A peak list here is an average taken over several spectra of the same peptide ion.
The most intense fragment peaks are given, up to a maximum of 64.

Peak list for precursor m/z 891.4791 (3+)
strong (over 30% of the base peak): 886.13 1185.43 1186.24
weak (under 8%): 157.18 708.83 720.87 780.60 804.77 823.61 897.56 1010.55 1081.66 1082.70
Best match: RLLQGQEAPSPQAGIVLNQRPDER
ID confidence: about even
Annotated peaks:
1081.66 y20++
823.61 b16++
1185.43 b22++
157.18 y1-H2O
897.56 y7-NH3
1010.55 y8-NH3

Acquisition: This sample is of Zea mays origin. MS/MS fragmentation: HCD. MS2 resolution: low (0.5 m/z tolerance).